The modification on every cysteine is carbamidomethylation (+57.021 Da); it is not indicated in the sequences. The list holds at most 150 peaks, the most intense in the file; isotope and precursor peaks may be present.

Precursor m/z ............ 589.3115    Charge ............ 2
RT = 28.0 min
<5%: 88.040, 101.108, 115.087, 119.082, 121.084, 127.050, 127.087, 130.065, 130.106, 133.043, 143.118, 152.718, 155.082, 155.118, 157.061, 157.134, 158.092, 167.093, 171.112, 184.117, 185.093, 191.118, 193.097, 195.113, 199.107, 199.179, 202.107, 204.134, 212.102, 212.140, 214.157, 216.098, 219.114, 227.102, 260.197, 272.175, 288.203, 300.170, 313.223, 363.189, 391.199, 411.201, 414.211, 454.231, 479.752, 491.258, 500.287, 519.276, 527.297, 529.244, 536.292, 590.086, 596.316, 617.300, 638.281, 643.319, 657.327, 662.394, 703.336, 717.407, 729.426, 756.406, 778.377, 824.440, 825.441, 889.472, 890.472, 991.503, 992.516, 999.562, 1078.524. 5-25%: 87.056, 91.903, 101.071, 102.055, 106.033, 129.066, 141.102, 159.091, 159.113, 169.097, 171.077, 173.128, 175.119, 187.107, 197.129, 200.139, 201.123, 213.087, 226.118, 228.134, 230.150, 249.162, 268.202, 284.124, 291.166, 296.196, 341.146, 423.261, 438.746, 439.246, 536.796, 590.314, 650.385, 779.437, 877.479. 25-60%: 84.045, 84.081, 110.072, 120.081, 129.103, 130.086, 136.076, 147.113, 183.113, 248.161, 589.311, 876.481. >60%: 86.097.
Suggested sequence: VSDPENLYLK
Reliability: very strong, 99%
Mods: none; Calculated monoisotopic mass: 1176.6027 Da; Precursor mass error: +4.9 ppm; Protein match: Nuclear factor interleukin-3-regulated protein (NFIL3, Q16649); Organism: Homo sapiens; Residues the ladder does not order: V1-S2, N6-L7
Explained peaks: 84.045 imm(E-H2O), 84.081 imm(K-NH3), 86.097 imm(L/I), 87.056 imm(N), 88.040 imm(D), 101.108 imm(K), 102.055 imm(E), 129.103 y1-H2O, 130.086 y1-NH3, 130.106 y1-H2O iso1, 136.076 imm(Y), 147.113 y1, 159.113 a2, 169.097 b2-H2O, 187.107 b2, 260.197 y2, 284.124 b3-H2O, 341.146 internal-PEN, 391.199 internal-NLY, 423.261 y3, 438.746 y7^2+, 439.246 y7^2+ iso1, 454.231 internal-PENL, 589.311 parent^2+, 650.385 y5, 779.437 y6, 876.481 y7, 877.479 y7 iso1, 991.503 y8

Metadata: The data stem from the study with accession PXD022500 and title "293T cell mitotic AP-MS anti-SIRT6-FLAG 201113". organism=Homo sapiens. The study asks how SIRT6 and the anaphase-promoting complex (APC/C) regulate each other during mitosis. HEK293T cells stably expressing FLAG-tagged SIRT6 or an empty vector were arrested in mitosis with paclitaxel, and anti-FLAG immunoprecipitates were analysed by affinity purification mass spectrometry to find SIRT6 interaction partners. Recorded for this sample: strain: HEK293T; material: cells; treatment: paclitaxel (mitotic arrest); time: mitosis; medium: DMEM with 10% fetal bovine serum; extract: anti-FLAG immunoprecipitation, in-gel digest. The protease here was trypsin. Mass spectrometer: Q Exactive HF. Fragmentation method: HCD.